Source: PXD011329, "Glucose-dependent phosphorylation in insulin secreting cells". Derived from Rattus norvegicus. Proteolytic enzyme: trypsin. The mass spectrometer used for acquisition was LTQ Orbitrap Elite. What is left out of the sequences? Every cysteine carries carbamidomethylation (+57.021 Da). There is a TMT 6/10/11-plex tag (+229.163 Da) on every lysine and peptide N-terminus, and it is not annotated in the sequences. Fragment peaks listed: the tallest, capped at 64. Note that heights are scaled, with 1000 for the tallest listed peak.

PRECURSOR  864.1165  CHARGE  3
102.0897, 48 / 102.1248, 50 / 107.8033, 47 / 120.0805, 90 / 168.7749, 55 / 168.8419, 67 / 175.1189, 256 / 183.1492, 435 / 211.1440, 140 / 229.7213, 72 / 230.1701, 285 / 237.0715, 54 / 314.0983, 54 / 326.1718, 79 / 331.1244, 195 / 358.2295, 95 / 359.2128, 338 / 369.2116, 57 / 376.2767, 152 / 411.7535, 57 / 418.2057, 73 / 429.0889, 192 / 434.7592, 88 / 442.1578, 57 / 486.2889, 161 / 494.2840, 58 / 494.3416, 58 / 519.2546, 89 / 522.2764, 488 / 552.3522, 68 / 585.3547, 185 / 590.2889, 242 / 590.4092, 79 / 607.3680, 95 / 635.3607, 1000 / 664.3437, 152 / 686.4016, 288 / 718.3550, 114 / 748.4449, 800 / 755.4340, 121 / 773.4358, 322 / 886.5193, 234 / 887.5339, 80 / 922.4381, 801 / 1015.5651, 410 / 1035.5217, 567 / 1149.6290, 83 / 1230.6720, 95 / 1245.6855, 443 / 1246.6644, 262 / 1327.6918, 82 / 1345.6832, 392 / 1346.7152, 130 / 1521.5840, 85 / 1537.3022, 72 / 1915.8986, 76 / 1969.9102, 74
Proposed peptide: QQVTSLETNDPILGFQATNER [99%]
Modifications: only the fixed ones
Formula: C108[13C]4H181N30[15N]O39
Calculated monoisotopic mass: 2589.3237 Da
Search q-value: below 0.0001
Protein: NudC domain-containing protein 1 (Nudcd1, A0A9K3Y8F7)
Organism: Rattus norvegicus
Observed mass: 2589.328 Da
Stretches of unproven order: T8-D10, P11-I12, G14-F15, N19-E20
What each peak is: 175.1189 y1 +R | 418.2057 y3 +NE | 519.2546 y4 +T | 590.2889 y5 +A | 718.3550 y6 +Q | 922.4381 y8 +GF | 1035.5217 y9 +L | 358.2295 b1 +Q | 486.2889 b2 +Q | 585.3547 b3 +V | 686.4016 b4 +T | 773.4358 b5 +S | 886.5193 b6 +L | 1015.5651 b7 +E | 1345.6832 b10 +TND | 755.4340 b5-H2O | 183.1492 PI-CO internal | 211.1440 PI internal | 326.1718 DPI internal | 331.1244 TND internal | 120.0805 F immonium | 230.1701 cleaved tag